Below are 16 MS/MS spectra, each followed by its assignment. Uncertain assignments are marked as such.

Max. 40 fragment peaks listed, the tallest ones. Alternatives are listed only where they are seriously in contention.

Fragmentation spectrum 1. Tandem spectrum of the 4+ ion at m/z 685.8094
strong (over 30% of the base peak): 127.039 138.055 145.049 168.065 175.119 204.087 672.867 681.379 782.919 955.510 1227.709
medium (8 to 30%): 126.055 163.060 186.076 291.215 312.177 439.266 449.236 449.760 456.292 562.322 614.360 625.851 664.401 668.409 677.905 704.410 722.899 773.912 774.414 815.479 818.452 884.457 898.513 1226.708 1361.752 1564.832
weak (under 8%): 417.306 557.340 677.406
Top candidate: [+144.1021]-GVN[+1378.4757]GSQLLHHR 0.90
Modified residues: an iTRAQ 4-plex tag on the N-terminus and an N-glycan of composition HexNAc2Hex6 on N3; Elemental formula: C107[13C]3H182N23[15N]O56; Neutral mass: 2739.208 Da
Fragment ions:
mz,ion
175.12,y1
312.18,y2
449.24,y3
562.32,y4
138.06,ox HexNAc fragment
168.07,ox HexNAc-2H2O
186.08,ox HexNAc-H2O
204.09,ox HexNAc
681.38,Y0^2
782.92,Y1^2
884.46,Y2^2
1361.75,Y0
1564.83,Y1

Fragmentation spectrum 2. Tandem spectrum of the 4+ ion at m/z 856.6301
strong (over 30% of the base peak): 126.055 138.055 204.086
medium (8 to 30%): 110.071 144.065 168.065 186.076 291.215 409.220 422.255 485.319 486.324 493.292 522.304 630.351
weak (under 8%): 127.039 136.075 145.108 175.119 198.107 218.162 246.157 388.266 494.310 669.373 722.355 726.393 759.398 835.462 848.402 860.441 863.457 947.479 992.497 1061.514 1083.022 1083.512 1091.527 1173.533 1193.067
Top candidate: [+144.1021]-TYLFGHEENSTEHAMK[+144.1021] with an N-glycan of about 1241 Da, composition not settled 0.90
Neutral mass: 3422.491 Da
Fragment ions:
mz,ion
291.22,y1
422.26,y2
493.29,y3
630.35,y4
759.40,y5
860.44,y6
947.48,y7
1061.51,y8
246.16,b1
409.22,b2
522.30,b3
669.37,b4
726.39,b5
863.46,b6
992.50,b7
1173.53,y9-17
218.16,a1
494.31,a3
835.46,a6
138.06,ox HexNAc fragment
144.07,ox HexNAc fragment
168.07,ox HexNAc-2H2O
186.08,ox HexNAc-H2O
204.09,ox HexNAc
1091.53,Y0^2
1193.07,Y1^2
110.07,immonium H
136.08,immonium Y
145.11,whole tag

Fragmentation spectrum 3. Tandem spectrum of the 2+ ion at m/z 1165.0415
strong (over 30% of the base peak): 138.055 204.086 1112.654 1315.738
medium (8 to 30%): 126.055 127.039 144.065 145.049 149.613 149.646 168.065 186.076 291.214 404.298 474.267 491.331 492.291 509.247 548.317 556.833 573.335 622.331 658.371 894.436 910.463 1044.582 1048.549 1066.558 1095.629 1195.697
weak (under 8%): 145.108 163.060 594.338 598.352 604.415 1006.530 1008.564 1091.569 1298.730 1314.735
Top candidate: [+144.1021]-YSN[+1216.4229]LSLK[+144.1021] 0.90
Modified residues: an iTRAQ 4-plex tag on the N-terminus, an N-glycan of composition HexNAc2Hex5 on N3 and an iTRAQ 4-plex tag on K7; Elemental formula: C91[13C]6H161N13[15N]2O49; Neutral mass: 2328.068 Da
Fragment ions:
mz,ion
291.21,y1
404.30,y2
491.33,y3
604.42,y4
509.25,b3
622.33,b4
594.34,a4
138.06,ox HexNAc fragment
144.07,ox HexNAc fragment
168.07,ox HexNAc-2H2O
186.08,ox HexNAc-H2O
204.09,ox HexNAc
556.83,Y0^2
658.37,Y1^2
1112.65,Y0
1315.74,Y1
145.11,whole tag

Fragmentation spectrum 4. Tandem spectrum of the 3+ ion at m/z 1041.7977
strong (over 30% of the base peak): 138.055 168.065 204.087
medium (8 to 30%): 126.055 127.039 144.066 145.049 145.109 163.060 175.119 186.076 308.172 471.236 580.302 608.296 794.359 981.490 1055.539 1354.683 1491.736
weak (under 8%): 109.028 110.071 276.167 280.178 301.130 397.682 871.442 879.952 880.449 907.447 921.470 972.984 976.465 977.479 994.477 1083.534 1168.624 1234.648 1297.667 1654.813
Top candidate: [+144.1021]-YYHGELSYLNVTR, glycosylated (about 1362 Da of glycan, composition uncertain), taking the precursor as the M+2 isotope peak 0.90
Neutral mass: 3122.371 Da
Fragment ions:
mz,ion
175.12,y1
276.17,y2
308.17,b1
471.24,b2
608.30,b3
794.36,b5
397.68,b5^2
907.45,b6
994.48,b7
976.47,b7-18
280.18,a1
580.30,a3
138.06,ox HexNAc fragment
144.07,ox HexNAc fragment
168.07,ox HexNAc-2H2O
186.08,ox HexNAc-H2O
204.09,ox HexNAc
879.95,Y0^2
981.49,Y1^2
301.13,internal-YH
110.07,immonium H
145.11,whole tag
880.45,Y0^2 isotope

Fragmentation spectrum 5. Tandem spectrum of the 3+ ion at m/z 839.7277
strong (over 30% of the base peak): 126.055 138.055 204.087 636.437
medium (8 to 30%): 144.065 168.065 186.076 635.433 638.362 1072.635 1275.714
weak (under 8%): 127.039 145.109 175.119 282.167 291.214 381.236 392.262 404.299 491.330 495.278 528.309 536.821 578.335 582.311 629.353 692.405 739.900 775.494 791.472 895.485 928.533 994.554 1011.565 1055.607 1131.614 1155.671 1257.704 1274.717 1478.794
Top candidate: [+144.1021]-HVNSSLK[+144.1021], glycosylated (about 1445 Da of glycan, composition uncertain) 0.90
Neutral mass: 2516.161 Da
Fragment ions:
mz,ion
291.21,y1
404.30,y2
491.33,y3
692.41,y5
791.47,y6
282.17,b1
381.24,b2
495.28,b3
582.31,b4
138.06,ox HexNAc fragment
144.07,ox HexNAc fragment
168.07,ox HexNAc-2H2O
186.08,ox HexNAc-H2O
204.09,ox HexNAc
536.82,Y0^2
638.36,Y1^2
739.90,Y2^2
1072.64,Y0
1275.71,Y1
1478.79,Y2
145.11,whole tag

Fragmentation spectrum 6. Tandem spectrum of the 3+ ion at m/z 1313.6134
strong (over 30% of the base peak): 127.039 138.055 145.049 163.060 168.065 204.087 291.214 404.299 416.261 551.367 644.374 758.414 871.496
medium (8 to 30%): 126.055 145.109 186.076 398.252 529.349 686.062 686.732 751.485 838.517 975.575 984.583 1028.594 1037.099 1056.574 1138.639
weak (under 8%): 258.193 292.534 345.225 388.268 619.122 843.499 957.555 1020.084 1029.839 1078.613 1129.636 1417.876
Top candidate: [+144.1021]-LSALDNLLN[+1864.6342]HSSIFLK[+144.1021] selected as M+1 0.90
Modified residues: an iTRAQ 4-plex tag on the N-terminus, an N-glycan of composition HexNAc2Hex9 on N9 and an iTRAQ 4-plex tag on K16; Elemental formula: C159[13C]6H273N25[15N]2O81; Neutral mass: 3937.818 Da (M+1 peak)
Fragment ions:
mz,ion
291.21,y1
404.30,y2
551.37,y3
751.49,y5
838.52,y6
975.58,y7
258.19,b1
345.23,b2
416.26,b3
529.35,b4
644.37,b5
758.41,b6
871.50,b7
984.58,b8
957.56,y7-18
398.25,b3-18
388.27,a3
843.50,a7
138.06,ox HexNAc fragment
168.07,ox HexNAc-2H2O
186.08,ox HexNAc-H2O
204.09,ox HexNAc
1037.10,Y0^2
1138.64,Y1^2
145.11,whole tag

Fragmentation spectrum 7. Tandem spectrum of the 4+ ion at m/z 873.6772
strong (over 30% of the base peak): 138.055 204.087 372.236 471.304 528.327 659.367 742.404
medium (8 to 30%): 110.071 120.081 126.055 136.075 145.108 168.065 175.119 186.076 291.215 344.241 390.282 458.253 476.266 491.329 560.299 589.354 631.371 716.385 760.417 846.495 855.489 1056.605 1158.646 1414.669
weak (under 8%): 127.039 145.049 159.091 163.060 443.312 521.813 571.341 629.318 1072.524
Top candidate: no peptide assigned
Neutral mass: 3490.680 Da

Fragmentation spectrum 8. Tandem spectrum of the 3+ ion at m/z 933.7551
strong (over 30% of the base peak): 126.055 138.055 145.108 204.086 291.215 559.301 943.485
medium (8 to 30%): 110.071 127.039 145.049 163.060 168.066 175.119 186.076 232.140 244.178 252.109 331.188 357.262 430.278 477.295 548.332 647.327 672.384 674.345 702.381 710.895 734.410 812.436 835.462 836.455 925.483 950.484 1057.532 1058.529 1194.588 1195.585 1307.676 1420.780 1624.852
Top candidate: [+144.1021]-VIN[+1378.4757]DTWAWK[+144.1021] 0.90
Modified residues: an iTRAQ 4-plex tag on the N-terminus, an N-glycan of composition HexNAc2Hex6 on N3 and an iTRAQ 4-plex tag on K9; Elemental formula: C114[13C]6H187N17[15N]2O56; Neutral mass: 2798.243 Da
Fragment ions:
mz,ion
291.22,y1
477.30,y2
548.33,y3
734.41,y4
835.46,y5
950.48,y6
244.18,b1
357.26,b2
138.06,ox HexNAc fragment
168.07,ox HexNAc-2H2O
186.08,ox HexNAc-H2O
204.09,ox HexNAc
710.90,Y0^2
812.44,Y1^2
1420.78,Y0
145.11,whole tag

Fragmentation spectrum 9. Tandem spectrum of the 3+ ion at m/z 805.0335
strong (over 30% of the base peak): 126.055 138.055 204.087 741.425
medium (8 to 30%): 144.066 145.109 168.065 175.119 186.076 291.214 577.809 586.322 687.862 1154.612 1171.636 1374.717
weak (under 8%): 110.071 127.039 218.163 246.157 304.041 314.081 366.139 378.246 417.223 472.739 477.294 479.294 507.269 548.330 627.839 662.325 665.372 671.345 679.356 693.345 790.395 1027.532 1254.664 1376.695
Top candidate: [+144.1021]-TFNWTSK[+144.1021], glycosylated (about 1241 Da of glycan, composition uncertain) 0.90
Neutral mass: 2412.079 Da
Fragment ions:
mz,ion
291.21,y1
378.25,y2
479.29,y3
665.37,y4
246.16,b1
507.27,b3
693.35,b4
218.16,a1
138.06,ox HexNAc fragment
144.07,ox HexNAc fragment
168.07,ox HexNAc-2H2O
186.08,ox HexNAc-H2O
204.09,ox HexNAc
366.14,ox HexHexNAc
586.32,Y0^2
687.86,Y1^2
1171.64,Y0
1374.72,Y1
145.11,whole tag

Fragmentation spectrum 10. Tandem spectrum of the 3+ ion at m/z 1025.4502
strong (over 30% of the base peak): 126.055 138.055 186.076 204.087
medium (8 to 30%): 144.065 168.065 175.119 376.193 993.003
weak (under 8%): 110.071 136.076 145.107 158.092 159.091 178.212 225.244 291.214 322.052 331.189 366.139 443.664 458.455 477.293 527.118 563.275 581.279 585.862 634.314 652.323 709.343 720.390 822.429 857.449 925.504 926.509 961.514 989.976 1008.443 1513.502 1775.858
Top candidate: [+144.1021]-WYSAGLASN[+1298.4760]SSWFR 0.90
Modified residues: an iTRAQ 4-plex tag on the N-terminus and an N-glycan of composition HexNAc4Hex3 on N9; Elemental formula: C130[13C]3H196N25[15N]O57; Neutral mass: 3073.329 Da
Fragment ions:
mz,ion
175.12,y1
331.19,b1
581.28,b3
652.32,b4
709.34,b5
822.43,b6
158.09,y1-17
563.28,b3-18
634.31,b4-18
138.06,ox HexNAc fragment
144.07,ox HexNAc fragment
168.07,ox HexNAc-2H2O
186.08,ox HexNAc-H2O
204.09,ox HexNAc
366.14,ox HexHexNAc
989.98,Y1^2
1775.86,Y0
136.08,immonium Y
159.09,immonium W

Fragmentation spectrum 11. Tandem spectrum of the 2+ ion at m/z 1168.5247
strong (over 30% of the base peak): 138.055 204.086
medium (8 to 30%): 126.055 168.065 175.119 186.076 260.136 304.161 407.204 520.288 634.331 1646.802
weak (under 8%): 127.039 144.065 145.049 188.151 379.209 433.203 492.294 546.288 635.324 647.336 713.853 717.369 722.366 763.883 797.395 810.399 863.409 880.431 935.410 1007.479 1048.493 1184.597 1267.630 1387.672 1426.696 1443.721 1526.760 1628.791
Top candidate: [+144.1021]-DFLN[+892.3172]YTLEER 0.90
Modified residues: an iTRAQ 4-plex tag on the N-terminus and an N-glycan of composition HexNAc2Hex3 on N4; Elemental formula: C96[13C]3H154N17[15N]O46; Neutral mass: 2335.035 Da
Fragment ions:
mz,ion
175.12,y1
304.16,y2
433.20,y3
546.29,y4
647.34,y5
810.40,y6
1184.60,y9
260.14,b1
407.20,b2
520.29,b3
634.33,b4
797.40,b5
880.43,b6-18
379.21,a2
492.29,a3
138.06,ox HexNAc fragment
144.07,ox HexNAc fragment
168.07,ox HexNAc-2H2O
186.08,ox HexNAc-H2O
204.09,ox HexNAc
722.37,Y0^2
1443.72,Y0
1646.80,Y1

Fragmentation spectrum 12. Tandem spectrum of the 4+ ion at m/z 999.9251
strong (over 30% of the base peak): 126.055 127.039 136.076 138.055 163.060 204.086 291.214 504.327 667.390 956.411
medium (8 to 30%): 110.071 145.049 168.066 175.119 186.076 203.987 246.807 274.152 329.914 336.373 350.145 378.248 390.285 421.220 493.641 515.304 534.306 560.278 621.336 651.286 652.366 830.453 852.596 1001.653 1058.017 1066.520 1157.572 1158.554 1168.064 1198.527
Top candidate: [+144.1021]-EFLSSN[+1864.6342]YSETYYNVK[+144.1021] 0.90
Modified residues: an iTRAQ 4-plex tag on the N-terminus, an N-glycan of composition HexNAc2Hex9 on N6 and an iTRAQ 4-plex tag on K15; Elemental formula: C162[13C]6H258N22[15N]2O86; Neutral mass: 3995.671 Da
Fragment ions:
mz,ion
291.21,y1
390.29,y2
504.33,y3
667.39,y4
830.45,y5
274.15,b1
421.22,b2
534.31,b3
621.34,b4
138.06,ox HexNAc fragment
168.07,ox HexNAc-2H2O
186.08,ox HexNAc-H2O
204.09,ox HexNAc
1066.52,Y0^2
1168.06,Y1^2
136.08,immonium Y

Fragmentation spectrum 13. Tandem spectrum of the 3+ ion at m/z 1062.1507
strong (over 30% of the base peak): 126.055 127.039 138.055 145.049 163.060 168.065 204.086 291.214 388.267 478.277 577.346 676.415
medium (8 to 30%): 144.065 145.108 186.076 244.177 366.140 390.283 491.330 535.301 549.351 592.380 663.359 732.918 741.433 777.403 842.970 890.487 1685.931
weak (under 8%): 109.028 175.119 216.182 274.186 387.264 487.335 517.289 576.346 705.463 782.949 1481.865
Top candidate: [+144.1021]-VFGSQN[+1702.5813]LTTVK[+144.1021] 0.90
Modified residues: an iTRAQ 4-plex tag on the N-terminus, an N-glycan of composition HexNAc2Hex8 on N6 and an iTRAQ 4-plex tag on K11; Elemental formula: C125[13C]6H218N18[15N]2O69; Neutral mass: 3183.430 Da
Fragment ions:
mz,ion
291.21,y1
390.28,y2
491.33,y3
592.38,y4
705.46,y5
244.18,b1
535.30,b4
663.36,b5
777.40,b6
890.49,b7
274.19,y1-17
517.29,b4-18
216.18,a1
138.06,ox HexNAc fragment
144.07,ox HexNAc fragment
168.07,ox HexNAc-2H2O
186.08,ox HexNAc-H2O
204.09,ox HexNAc
366.14,ox HexHexNAc
741.43,Y0^2
842.97,Y1^2
1481.87,Y0
145.11,whole tag

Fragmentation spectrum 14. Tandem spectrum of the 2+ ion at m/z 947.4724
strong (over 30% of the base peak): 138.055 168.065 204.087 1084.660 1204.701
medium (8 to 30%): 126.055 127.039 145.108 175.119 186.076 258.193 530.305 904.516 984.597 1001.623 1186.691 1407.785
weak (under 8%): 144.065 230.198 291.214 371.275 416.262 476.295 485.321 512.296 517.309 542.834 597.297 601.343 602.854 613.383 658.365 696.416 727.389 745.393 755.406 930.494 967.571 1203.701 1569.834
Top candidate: [+144.1021]-LLN[+892.3172]QTLR 0.90
Modified residues: an iTRAQ 4-plex tag on the N-terminus and an N-glycan of composition HexNAc2Hex3 on N3; Elemental formula: C75[13C]3H136N15[15N]O37; Neutral mass: 1892.930 Da
Fragment ions:
mz,ion
175.12,y1
517.31,y4
258.19,b1
371.28,b2
485.32,b3
613.38,b4
696.42,b5-18
230.20,a1
138.06,ox HexNAc fragment
144.07,ox HexNAc fragment
168.07,ox HexNAc-2H2O
186.08,ox HexNAc-H2O
204.09,ox HexNAc
602.85,Y1^2
1001.62,Y0
1204.70,Y1
1407.79,Y2
1569.83,Y3
145.11,whole tag

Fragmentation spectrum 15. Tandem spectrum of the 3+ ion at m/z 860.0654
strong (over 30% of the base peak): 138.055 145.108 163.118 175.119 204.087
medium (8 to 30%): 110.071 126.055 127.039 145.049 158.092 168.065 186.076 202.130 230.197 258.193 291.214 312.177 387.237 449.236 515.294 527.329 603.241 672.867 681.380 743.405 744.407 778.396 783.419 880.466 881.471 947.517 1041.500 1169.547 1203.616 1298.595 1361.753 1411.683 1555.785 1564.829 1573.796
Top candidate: [+144.1021]-GVN[+1216.4229]GSQLLHHR 0.90
Modified residues: an iTRAQ 4-plex tag on the N-terminus and an N-glycan of composition HexNAc2Hex5 on N3; Elemental formula: C101[13C]3H172N23[15N]O51; Neutral mass: 2577.174 Da
Fragment ions:
mz,ion
175.12,y1
312.18,y2
449.24,y3
947.52,y8
202.13,b1
158.09,y1-17
783.42,b7-17
138.06,ox HexNAc fragment
168.07,ox HexNAc-2H2O
186.08,ox HexNAc-H2O
204.09,ox HexNAc
681.38,Y0^2
1361.75,Y0
1564.83,Y1
110.07,immonium H
145.11,whole tag

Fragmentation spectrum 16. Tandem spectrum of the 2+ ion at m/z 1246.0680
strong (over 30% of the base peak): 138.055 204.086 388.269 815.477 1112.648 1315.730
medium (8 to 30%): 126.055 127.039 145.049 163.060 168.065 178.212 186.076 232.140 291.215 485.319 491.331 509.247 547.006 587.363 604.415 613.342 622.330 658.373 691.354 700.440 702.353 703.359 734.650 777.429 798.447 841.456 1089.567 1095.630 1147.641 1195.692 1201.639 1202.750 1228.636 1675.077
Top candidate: [+144.1021]-YSN[+1378.4757]LSLK[+144.1021] 0.90
Modified residues: an iTRAQ 4-plex tag on the N-terminus, an N-glycan of composition HexNAc2Hex6 on N3 and an iTRAQ 4-plex tag on K7; Elemental formula: C97[13C]6H171N13[15N]2O54; Neutral mass: 2490.121 Da
Fragment ions:
mz,ion
291.22,y1
491.33,y3
604.42,y4
509.25,b3
622.33,b4
691.35,b5-18
138.06,ox HexNAc fragment
168.07,ox HexNAc-2H2O
186.08,ox HexNAc-H2O
204.09,ox HexNAc
658.37,Y1^2
1112.65,Y0
1315.73,Y1

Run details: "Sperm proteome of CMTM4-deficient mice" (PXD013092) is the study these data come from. Source organism: Mus musculus. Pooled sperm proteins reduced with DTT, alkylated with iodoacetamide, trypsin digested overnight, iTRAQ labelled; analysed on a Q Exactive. Digestion enzyme: trypsin. Data acquired on Q Exactive.